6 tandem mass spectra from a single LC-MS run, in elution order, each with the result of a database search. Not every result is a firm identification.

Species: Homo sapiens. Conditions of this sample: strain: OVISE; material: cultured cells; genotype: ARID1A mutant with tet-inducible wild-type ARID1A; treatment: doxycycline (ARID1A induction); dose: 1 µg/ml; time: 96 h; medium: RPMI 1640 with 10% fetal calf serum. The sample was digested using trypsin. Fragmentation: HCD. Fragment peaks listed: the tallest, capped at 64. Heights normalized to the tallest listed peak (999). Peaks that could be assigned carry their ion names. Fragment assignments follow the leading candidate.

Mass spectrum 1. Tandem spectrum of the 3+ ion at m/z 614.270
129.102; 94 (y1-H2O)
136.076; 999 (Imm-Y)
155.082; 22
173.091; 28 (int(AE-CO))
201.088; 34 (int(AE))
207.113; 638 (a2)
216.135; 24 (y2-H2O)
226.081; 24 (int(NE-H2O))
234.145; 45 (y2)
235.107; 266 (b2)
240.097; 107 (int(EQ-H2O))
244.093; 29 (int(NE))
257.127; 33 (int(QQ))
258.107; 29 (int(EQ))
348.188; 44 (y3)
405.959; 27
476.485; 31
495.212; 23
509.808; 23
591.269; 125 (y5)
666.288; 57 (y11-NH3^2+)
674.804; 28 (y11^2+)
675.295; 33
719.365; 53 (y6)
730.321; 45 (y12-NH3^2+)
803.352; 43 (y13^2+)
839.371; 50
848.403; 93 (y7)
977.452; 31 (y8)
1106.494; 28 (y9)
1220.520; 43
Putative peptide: YAEQQNEEEKNENSK picked at isotope +1
Match probability: 85%
Calculated mass: 1838.7919 Da

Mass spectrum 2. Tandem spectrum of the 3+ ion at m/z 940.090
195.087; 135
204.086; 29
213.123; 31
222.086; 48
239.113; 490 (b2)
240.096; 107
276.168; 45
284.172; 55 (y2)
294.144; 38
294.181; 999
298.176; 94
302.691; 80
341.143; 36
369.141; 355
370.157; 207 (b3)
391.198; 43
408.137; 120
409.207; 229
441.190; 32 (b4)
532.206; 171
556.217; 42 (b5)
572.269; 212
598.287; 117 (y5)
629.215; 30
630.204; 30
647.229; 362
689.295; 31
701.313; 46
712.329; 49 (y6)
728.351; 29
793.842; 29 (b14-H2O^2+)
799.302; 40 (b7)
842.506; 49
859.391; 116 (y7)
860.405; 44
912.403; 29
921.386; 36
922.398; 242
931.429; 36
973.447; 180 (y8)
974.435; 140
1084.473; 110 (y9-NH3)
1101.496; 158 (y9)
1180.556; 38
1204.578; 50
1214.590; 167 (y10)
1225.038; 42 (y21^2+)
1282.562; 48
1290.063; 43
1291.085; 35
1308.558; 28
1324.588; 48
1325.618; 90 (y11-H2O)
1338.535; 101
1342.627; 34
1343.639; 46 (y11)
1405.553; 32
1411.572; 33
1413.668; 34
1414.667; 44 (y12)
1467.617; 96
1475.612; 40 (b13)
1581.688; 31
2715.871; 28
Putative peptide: THMADENKNEYAAQ[Deamidated]LQNFNGEQHK
Match probability: 55%
Lower-ranked matches: THMADENKNEYAAQLQNFNGEQHK picked at isotope +1 (prob. 25%); THMADENKN[Deamidated]EYAAQLQNFNGEQHK (prob. 15%)

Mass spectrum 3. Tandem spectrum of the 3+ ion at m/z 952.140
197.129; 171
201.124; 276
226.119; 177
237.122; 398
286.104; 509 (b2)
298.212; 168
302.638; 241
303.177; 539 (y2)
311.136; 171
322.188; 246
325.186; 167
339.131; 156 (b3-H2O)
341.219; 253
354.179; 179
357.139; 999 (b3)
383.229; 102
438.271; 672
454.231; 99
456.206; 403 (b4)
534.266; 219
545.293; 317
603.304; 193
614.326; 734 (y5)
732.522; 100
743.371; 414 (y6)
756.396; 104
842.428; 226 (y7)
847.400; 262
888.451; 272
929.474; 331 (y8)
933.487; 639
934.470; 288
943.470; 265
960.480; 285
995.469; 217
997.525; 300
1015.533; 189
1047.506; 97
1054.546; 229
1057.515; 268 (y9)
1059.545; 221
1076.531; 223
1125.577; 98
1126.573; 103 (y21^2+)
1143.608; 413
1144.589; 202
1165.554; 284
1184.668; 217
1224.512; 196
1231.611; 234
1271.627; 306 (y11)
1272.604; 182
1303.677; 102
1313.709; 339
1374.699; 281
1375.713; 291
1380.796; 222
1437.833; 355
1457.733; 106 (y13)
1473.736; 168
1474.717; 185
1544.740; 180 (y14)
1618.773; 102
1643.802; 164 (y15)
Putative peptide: [Acetyl]-DQAVFPQNGLVVSSVDVQSVEPVDQR
Match probability: 99%
Calculated mass: 2853.4145 Da

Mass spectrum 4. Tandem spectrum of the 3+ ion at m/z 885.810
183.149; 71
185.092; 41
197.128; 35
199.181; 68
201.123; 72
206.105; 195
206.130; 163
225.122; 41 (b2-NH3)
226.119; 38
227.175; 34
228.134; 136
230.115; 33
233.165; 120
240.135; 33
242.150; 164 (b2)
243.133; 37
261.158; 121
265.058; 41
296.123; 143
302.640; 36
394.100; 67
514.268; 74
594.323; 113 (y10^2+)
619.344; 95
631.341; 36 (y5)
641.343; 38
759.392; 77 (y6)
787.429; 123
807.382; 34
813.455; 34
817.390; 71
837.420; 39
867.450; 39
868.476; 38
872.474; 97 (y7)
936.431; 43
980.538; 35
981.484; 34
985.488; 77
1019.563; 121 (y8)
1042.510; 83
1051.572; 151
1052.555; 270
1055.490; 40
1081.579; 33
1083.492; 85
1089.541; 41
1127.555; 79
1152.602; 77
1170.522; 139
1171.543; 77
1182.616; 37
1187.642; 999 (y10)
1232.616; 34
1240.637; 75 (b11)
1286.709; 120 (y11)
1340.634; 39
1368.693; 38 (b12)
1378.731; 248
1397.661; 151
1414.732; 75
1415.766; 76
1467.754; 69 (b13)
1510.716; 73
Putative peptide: LQTQEKPNTTVQVPAFLQELVDR picked at isotope +1
Match probability: 85%
Calculated mass: 2653.4075 Da

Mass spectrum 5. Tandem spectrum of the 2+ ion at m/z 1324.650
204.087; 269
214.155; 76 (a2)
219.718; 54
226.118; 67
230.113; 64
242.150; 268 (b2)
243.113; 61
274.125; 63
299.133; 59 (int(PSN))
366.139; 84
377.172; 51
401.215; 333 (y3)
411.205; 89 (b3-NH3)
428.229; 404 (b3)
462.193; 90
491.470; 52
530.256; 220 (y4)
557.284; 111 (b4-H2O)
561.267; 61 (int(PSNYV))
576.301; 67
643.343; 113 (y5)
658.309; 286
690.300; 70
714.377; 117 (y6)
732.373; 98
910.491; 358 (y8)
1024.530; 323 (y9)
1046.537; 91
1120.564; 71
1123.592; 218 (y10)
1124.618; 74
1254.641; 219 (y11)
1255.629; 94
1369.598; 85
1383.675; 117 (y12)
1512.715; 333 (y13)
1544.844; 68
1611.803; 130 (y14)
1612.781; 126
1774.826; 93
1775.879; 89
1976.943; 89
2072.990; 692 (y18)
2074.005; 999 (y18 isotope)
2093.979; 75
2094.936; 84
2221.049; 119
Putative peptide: QLWFPSNYVEEMVNPVALEPER picked at isotope +1
Match probability: 80%
Lower-ranked matches: QLWFPSN[Deamidated]YVEEMVNPVALEPER (prob. 10%)
The 1 Da shift has two readings: isotope or deamidation.

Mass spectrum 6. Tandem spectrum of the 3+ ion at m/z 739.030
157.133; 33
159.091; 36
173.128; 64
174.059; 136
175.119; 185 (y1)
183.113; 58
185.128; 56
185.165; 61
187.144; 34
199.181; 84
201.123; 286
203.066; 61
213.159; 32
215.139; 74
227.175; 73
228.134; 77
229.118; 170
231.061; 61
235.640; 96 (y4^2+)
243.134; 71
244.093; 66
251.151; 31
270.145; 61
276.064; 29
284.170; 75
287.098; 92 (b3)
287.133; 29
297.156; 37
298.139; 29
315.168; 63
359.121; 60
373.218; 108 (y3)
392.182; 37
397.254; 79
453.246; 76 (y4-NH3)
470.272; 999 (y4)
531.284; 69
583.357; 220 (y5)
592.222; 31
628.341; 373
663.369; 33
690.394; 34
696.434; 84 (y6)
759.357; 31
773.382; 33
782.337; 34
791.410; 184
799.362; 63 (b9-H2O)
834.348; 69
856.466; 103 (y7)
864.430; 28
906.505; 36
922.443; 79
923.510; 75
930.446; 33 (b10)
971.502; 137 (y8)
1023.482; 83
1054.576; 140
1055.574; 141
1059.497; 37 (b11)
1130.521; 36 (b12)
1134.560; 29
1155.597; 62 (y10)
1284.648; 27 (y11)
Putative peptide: DGNASGTTLLEALDC[Carbamidomethyl]ILPPTR picked at isotope +1
Match probability: 90%
Calculated mass: 2213.0998 Da